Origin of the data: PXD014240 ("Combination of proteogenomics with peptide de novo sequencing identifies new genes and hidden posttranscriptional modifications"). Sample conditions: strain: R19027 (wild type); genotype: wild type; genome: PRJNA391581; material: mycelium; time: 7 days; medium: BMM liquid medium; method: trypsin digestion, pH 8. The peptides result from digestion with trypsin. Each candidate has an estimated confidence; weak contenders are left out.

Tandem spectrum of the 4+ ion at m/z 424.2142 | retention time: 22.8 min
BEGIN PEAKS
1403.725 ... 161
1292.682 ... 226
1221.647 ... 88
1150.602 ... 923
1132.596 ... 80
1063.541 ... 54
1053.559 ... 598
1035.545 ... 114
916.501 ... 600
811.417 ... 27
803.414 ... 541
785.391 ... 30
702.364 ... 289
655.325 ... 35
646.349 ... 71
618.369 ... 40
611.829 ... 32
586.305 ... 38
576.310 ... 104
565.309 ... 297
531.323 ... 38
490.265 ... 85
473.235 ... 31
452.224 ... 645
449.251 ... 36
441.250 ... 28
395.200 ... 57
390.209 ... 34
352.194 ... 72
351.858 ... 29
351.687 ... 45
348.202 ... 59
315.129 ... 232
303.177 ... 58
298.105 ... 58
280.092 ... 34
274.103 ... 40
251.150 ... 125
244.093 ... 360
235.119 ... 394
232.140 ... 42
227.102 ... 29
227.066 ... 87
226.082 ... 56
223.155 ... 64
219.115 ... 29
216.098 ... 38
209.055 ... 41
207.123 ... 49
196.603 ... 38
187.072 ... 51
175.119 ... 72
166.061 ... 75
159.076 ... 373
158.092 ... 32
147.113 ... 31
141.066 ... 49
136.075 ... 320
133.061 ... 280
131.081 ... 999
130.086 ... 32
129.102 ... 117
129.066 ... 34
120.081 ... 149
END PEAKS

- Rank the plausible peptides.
  SADQAAPHLTHIGYGR
Conf.: high, 99%

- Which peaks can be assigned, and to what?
  a(2)	131.08
immonium Y	136.08
b(2)-H2O	141.07
y(1)-NH3	158.09
b(2)	159.08
y(1)	175.12
internal AD	187.07
internal PH-CO	207.12
internal DQ-CO	216.10
internal HL-CO	223.16
y(2)	232.14
internal PH	235.12
internal DQ	244.09
internal HL	251.15
b(3)	274.10
internal ADQ	315.13
internal PHL	348.20
y(6)²⁺	351.69
y(9)³⁺	351.86
y(3)	395.20
internal PHLT	449.25
y(4)	452.22
y(5)	565.31
internal PHLTH	586.31
y(6)	702.36
y(7)	803.41
y(8)	916.50
y(9)-H2O	1035.55
y(9)	1053.56
y(10)-H2O	1132.60
y(10)	1150.60
y(11)	1221.65
y(12)	1292.68
y(13)-NH3	1403.73